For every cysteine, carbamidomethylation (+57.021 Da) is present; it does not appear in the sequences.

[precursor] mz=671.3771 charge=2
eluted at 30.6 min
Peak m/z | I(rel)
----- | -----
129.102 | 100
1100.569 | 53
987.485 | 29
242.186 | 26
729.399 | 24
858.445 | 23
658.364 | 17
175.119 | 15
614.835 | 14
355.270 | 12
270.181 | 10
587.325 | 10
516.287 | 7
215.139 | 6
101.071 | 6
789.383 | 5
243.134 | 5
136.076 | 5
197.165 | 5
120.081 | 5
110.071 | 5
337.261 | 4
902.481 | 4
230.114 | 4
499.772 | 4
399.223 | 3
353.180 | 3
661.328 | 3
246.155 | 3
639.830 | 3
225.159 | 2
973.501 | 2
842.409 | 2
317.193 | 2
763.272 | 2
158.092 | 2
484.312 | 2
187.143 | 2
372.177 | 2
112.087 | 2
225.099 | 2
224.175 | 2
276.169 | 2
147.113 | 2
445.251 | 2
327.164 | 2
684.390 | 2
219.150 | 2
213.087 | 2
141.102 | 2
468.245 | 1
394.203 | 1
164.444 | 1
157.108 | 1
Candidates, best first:
#1 LKLEEAAAAQAAR - high, 99%
PTMs: none
Molecular formula: C57H100N18O19
Monoisotopic mass: 1340.7412 Da
Error: -1.2 ppm
Share of listed intensity explained: 60%
Source protein: FHA domain protein (MXAN_2001, Q1DAT7)
Position in protein: 115-127
Precursor neutral mass: 1340.740 Da
Annotated peaks: 101.071 immonium Q; 112.087 immonium R-NH3; 157.108 y1-H2O; 158.092 y1-NH3; 175.119 y1; 215.139 internal LE-CO; 224.175 b2-H2O; 225.159 b2-NH3; 242.186 b2; 243.134 internal LE; 246.155 y2; 317.193 y3; 337.261 b3-H2O; 355.270 b3; 372.177 internal LEE; 445.251 y4; 484.312 b4; 516.287 y5; 587.325 y6; 614.835 y12^2+; 658.364 y7; 684.390 b6; 729.399 y8; 858.445 y9; 987.485 y10; 1100.569 y11

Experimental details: Derived from Myxococcus xanthus DK 1622. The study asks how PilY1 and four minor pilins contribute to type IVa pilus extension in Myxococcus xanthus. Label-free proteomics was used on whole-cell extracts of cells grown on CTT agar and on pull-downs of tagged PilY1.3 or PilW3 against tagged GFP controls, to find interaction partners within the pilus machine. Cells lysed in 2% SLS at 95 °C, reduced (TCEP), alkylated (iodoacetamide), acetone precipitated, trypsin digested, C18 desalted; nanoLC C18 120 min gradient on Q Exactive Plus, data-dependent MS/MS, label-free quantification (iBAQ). Conditions of this sample: strain: DK1622 derivative. The digestion used trypsin.